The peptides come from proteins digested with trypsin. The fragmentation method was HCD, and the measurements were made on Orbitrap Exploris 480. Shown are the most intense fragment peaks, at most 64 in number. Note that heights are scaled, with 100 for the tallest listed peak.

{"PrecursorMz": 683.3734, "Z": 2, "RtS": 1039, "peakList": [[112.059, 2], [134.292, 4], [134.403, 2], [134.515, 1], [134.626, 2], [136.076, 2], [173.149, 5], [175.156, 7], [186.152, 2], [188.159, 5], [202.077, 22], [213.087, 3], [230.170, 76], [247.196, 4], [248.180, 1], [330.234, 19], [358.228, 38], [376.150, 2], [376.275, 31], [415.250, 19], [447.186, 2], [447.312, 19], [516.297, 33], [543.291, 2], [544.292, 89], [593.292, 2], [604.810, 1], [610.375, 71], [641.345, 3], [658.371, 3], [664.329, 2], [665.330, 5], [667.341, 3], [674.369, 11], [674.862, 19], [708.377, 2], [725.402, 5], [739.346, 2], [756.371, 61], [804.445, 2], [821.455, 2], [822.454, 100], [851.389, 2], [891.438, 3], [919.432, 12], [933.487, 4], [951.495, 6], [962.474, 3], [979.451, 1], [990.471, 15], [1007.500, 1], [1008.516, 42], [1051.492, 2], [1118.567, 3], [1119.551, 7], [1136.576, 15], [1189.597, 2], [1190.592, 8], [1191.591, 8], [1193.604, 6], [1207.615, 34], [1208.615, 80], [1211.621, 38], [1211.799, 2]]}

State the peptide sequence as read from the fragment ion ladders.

The precursor has m/z 683.3734 and charge 2+, which gives a neutral mass of 1364.732 Da.

From a start of water plus a proton (19.018), the y ions read from the C-terminal end:
y1 376.275: +357.257 = K(+229.16)
y2 447.312: +71.037 = A
y3 610.375: +163.063 = Y
y4 725.402: +115.027 = D
y5 822.454: +97.052 = P
y6 951.495: +129.041 = E
y7 1008.516: +57.021 = G
Subtracting the last y ion from MH+: 357.22 = Q with the terminal +229.16

In the b series, reading runs from the N-terminus and begins at a proton (1.007):
b1 358.228: +357.221 = Q with the terminal +229.16
b2 415.250: +57.022 = G
b3 544.292: +129.042 = E
b4 641.345: +97.053 = P
b5 756.371: +115.026 = D
b6 919.432: +163.061 = Y
b7 990.471: +71.039 = A
The whole peptide (MH+ - H2O) lies 357.26 above the last b ion, matching K(+229.16)

The peptide that matches is (+229.16)-QGEPDYAK(+229.16), with a calculated mass of 1364.734 Da.

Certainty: firm
Matched peaks: immonium Y = 136.076, int. PD = 213.087, cleaved tag = 230.170, a1+ = 330.234, b1+ = 358.228, int. PDY = 376.150, y1+ = 376.275, b2+ = 415.250, int. PDYA = 447.186, y2+ = 447.312, a3+ = 516.297, b3+ = 544.292, y3+ = 610.375, b4+ = 641.345, precursor-H2O++ = 674.369, precursor-NH3++ = 674.862, y4-NH3+ = 708.377, y4+ = 725.402, b5-NH3+ = 739.346, b5+ = 756.371, y5-H2O+ = 804.445, y5+ = 822.454, a6+ = 891.438, b6+ = 919.432, y6-H2O+ = 933.487, y6+ = 951.495, a7+ = 962.474, b7+ = 990.471, y7+ = 1008.516